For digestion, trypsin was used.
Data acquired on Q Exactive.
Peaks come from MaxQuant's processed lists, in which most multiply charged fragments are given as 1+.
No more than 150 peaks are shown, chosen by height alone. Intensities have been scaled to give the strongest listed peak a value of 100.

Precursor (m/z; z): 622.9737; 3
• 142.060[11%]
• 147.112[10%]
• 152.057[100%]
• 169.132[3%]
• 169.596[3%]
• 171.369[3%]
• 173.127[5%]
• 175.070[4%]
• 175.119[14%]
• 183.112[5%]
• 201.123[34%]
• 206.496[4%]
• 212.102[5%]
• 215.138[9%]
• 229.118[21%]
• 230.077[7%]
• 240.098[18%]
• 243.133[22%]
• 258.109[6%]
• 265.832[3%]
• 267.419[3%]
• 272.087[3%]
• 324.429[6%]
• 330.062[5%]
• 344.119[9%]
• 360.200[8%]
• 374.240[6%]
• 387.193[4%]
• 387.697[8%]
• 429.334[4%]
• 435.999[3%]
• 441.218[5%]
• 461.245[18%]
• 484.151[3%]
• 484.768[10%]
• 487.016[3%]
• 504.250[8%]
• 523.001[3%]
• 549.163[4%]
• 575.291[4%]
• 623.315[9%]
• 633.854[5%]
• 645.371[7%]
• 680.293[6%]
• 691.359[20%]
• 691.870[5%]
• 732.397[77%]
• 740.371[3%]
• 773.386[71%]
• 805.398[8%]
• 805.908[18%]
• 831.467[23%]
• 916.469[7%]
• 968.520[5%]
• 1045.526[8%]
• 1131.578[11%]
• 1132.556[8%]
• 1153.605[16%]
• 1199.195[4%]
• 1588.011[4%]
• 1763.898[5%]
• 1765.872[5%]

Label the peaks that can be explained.
y1 +R (175.119) | y3 +GQ (360.200) | y4 +T (461.245) | y6 +AL (645.371) | y7 +S (732.397) | y8 +V (831.467) | y9 +H (968.520) | y9^2 (484.768) | y11 +NA (1153.605) | y12^2 +L (633.854) | y13^2 +D (691.359) | y15^2 +NN (805.398) | b2 +EQ (258.109) | b2-H2O (240.098) | NND internal (344.119)

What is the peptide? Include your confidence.
EQNNDLNAHVSALTGQR (0.99)